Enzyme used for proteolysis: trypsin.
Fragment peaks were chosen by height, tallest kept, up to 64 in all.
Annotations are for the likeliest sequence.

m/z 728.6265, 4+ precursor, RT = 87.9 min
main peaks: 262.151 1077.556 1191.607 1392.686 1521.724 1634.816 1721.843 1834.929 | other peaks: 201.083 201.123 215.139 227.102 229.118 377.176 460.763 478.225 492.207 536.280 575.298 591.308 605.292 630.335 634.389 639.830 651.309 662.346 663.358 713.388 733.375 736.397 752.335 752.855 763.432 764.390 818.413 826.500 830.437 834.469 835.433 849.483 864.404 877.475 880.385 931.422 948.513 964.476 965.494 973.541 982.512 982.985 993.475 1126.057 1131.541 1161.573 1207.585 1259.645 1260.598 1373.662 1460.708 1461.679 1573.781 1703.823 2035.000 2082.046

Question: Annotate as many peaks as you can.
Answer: 262.15 = y2; 377.18 = y3; 478.23 = y4; 591.31 = y5; 662.35 = y6; 733.38 = y7; 830.44 = y8; 575.30 = y10^2+; 639.83 = y11^2+; 1392.69 = y12; 1521.72 = y13; 1634.82 = y14; 1721.84 = y15; 1834.93 = y16; 2035.00 = y18; 536.28 = b5; 651.31 = b6; 764.39 = b7; 877.48 = b8; 948.51 = b9; 1077.56 = b10; 2082.05 = b18; 752.86 = y13-NH3^2+; 1703.82 = y15-H2O; 630.34 = b12-H2O^2+; 736.40 = a7; 849.48 = a8; 201.12 = internal IS; 215.14 = internal IT; 229.12 = internal DL

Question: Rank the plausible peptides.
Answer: {"LGDLHDLLAEISLENERYPAAITDSR": "near certain"}

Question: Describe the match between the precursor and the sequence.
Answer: Calc. m/z 728.6254, error +1.6 ppm.

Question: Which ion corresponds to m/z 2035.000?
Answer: That's y18 at m/z 2035.000, in other words the last 18 residues (AEISLENERYPAAITDSR), charge 1+.